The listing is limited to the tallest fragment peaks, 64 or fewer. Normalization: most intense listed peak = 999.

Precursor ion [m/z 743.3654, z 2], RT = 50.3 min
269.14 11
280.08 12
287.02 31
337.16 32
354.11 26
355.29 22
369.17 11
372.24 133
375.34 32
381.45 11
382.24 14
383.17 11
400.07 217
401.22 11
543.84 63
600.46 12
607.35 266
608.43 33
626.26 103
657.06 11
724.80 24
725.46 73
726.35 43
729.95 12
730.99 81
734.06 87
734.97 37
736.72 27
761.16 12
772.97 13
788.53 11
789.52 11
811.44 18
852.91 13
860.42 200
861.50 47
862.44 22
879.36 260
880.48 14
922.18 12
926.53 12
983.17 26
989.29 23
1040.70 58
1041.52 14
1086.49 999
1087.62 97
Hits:
- GDNIPEPGVPESFK [confident]
Chemical formula: C66H100N16O23; Monoisotopic mass: 1484.7147 Da; Precursor mass error: +1.0 ppm; Bonds covered: 5 of 13; Observed mass: 1484.716 Da
Peak annotations: b3 (287.02), a4 (372.24), b4 (400.07), b4+i (401.22), y10²⁺ (543.84), y5 (607.35), y5+i (608.43), b6 (626.26), parent-H2O²⁺ (734.06), y8 (860.42), b9 (879.36), b9+i (880.48), y9 (989.29), y10 (1086.49), y10+i (1087.62)

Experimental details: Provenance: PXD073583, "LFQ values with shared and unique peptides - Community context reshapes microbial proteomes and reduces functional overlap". Sample conditions: medium: YCFA medium. Digestion of the proteins employed trypsin. Spectra were acquired by CID fragmentation. Fragment masses are of low resolution, good to about 0.5 m/z.